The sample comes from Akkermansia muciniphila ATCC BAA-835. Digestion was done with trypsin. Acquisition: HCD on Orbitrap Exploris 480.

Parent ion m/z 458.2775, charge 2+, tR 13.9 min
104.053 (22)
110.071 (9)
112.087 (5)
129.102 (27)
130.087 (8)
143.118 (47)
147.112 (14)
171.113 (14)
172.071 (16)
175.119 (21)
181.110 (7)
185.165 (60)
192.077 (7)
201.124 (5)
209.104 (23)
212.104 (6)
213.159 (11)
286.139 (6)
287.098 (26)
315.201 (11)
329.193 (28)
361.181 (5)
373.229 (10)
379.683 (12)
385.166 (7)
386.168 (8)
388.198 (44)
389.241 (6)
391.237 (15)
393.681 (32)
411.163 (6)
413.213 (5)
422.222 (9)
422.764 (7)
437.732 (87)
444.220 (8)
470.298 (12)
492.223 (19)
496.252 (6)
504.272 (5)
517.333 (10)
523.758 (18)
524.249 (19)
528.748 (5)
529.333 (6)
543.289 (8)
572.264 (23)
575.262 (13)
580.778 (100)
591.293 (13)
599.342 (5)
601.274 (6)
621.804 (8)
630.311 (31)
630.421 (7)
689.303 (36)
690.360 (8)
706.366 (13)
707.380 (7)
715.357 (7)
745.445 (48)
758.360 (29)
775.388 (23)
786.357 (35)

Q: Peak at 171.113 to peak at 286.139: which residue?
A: Spacing 115.026 -> aspartate (D), residue mass 115.027.

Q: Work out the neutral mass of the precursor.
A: Evaluating 2 × (m/z − 1.00728) gives 914.540 Da.

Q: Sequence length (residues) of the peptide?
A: Length: 8 residues.

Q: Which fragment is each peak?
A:
129.10 → y1-18
130.09 → y1-17
143.12 → a2
147.11 → y1
171.11 → b2
286.14 → b3
373.23 → y6^2
389.24 → y3
422.76 → y7^2
517.33 → y4
630.42 → y5
745.45 → y6

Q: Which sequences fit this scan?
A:
1. AVDIKIEK (prob. 99%)
Another precursor seems to contribute: MPNMDGPR (2+), giving y1 175.12, y3 329.19, y4 444.22, y5 575.26, y6 689.30, y7 786.36